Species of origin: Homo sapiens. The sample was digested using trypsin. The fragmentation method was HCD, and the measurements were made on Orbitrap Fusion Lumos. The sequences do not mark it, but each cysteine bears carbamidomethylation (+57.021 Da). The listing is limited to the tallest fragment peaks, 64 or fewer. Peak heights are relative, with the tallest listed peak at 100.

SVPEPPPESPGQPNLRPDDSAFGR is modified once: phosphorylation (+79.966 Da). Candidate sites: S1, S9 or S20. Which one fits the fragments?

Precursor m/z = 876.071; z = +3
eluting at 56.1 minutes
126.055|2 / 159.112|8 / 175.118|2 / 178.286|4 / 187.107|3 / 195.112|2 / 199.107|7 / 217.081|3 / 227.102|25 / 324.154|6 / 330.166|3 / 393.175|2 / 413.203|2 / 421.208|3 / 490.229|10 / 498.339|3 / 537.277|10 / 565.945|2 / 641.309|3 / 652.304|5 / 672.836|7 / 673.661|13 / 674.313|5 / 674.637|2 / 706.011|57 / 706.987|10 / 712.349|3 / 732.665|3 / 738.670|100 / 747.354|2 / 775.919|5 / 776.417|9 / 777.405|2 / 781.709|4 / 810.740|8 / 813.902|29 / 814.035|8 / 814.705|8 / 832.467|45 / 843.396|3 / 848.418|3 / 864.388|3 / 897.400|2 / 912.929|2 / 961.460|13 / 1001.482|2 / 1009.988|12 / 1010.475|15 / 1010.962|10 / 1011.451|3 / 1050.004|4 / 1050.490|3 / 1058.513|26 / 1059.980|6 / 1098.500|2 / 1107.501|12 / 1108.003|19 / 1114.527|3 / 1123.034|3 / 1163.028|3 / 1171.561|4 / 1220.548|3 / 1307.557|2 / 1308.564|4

S9 carries the modification: SVPEPPPES[Phospho]PGQPNLRPDDSAFGR. Looking at b2+ at 187.107, y20++ at 1107.501 and y22++ at 1220.548, the match is with S9, not with S1. The observation of y5+ at 537.277, y12++ at 672.836 and y15++ at 813.902 is consistent with S9 and inconsistent with S20.

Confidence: confident, 99%
Peak labels:
  159.112 a2+
  175.118 y1+
  187.107 b2+
  324.154 internal PEP
  413.203 b4+
  421.208 internal PEPP
  537.277 y5+
  652.304 y6+
  672.836 y12++
  813.902 y15++
  814.035 y22+++
  848.418 y16-H3PO4++
  864.388 y8+
  897.400 y16++
  912.929 y17-H3PO4++
  961.460 y18-H3PO4++
  1009.988 y19-H3PO4++
  1058.513 y20-H3PO4++
  1098.500 y20-H2O++
  1107.501 y20++
  1108.003 y20++ iso1
  1123.034 y21-H3PO4++
  1171.561 y22-H3PO4++
  1220.548 y22++